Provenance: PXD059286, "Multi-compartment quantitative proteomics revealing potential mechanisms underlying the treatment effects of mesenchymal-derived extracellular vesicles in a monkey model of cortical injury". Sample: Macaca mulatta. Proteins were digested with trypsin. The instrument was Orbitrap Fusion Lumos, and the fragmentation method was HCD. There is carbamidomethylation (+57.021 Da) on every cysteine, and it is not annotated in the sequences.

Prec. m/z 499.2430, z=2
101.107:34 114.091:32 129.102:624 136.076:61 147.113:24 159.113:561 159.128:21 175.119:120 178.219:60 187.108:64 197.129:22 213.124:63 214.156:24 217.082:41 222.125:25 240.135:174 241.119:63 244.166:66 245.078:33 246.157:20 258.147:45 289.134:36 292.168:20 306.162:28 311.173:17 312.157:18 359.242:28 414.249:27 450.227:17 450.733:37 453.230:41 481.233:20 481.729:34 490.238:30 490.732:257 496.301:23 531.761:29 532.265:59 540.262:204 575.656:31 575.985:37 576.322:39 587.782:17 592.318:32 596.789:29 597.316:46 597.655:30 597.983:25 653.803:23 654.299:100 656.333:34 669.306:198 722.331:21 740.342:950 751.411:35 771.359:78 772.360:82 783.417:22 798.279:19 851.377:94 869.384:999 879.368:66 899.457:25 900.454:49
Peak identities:
* 101.11 = a1
* 175.12 = y1
* 217.08 = int ES
* 240.14 = b2-H2O
* 241.12 = b2-NH3
* 258.15 = b2
* 289.13 = y2-NH3
* 306.16 = y2
* 311.17 = b3-H2O
* 312.16 = b3-NH3
* 453.23 = y3
* 490.24 = precursor-H2O²⁺
* 490.73 = precursor-NH3²⁺
* 540.26 = y4
* 669.31 = y5
* 722.33 = y6-H2O
* 740.34 = y6
* 851.38 = y7-H2O
* 869.38 = y7
Sequence: KEAESFMR
Confidence in the match: secure
Mods: none
Theoretical neutral mass: 996.4699 Da
Share of listed intensity explained: 55%
Cleavages seen: 7 of 7
Observed mass: 996.471 Da
Order not fixed by the main ion series: none
Probably co-isolated: SVDEYKDCHLAR/3 at m/z 498.23, with b2 187.11, y2 246.16, y3 359.24, y4 496.30, y5 656.33, y6 771.36, y7 899.46